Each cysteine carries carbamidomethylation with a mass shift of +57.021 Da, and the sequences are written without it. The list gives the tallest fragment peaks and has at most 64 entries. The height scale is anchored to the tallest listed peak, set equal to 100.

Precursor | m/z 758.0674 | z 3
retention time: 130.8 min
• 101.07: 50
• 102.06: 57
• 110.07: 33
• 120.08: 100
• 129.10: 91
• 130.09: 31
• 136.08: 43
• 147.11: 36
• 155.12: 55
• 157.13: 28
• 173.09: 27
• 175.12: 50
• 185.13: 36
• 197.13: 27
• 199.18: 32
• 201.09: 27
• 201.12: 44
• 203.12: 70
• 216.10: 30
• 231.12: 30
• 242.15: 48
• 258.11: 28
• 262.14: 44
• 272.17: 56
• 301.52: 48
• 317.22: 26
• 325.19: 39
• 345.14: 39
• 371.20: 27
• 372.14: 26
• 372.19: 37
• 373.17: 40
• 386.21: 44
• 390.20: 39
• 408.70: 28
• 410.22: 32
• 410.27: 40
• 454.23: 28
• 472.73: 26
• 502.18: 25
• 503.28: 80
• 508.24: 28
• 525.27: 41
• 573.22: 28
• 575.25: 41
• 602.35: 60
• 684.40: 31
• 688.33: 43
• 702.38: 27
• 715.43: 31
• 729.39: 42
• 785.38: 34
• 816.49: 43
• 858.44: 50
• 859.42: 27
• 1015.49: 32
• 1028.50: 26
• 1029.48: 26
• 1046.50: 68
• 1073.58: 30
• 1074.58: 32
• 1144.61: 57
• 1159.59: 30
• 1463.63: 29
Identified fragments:
- 147.11: y1
- 262.14: y2
- 390.20: y3
- 503.28: y4
- 602.35: y5
- 715.43: y6
- 816.49: y7
- 1073.58: y9
- 1144.61: y10
- 231.12: b2
- 575.25: b5
- 688.33: b6
- 1015.49: b9
- 129.10: y1-H2O
- 130.09: y1-NH3
- 372.19: y3-H2O
- 373.17: y3-NH3
- 203.12: a2
- 345.14: SQE internal
- 371.20: QEI internal
- 101.07: imm. Q
- 102.06: imm. E
- 1074.58: y9 13C
Putative IDs:
1. VMSQEIQQAIAEQTLVIQDK 99%
Precursor error: +1.0 ppm; Matched intensity: 41%; Neutral mass: 2271.180 Da; Stretches of unproven order: V1-M2, S3-E5, Q7-A9, E12-Q13

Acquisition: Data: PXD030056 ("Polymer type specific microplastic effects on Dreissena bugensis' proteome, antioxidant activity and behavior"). The sample was taken from Dreissena rostriformis bugensis. The protein sample was treated with trypsin for digestion. Instrument | Q Exactive HF-X.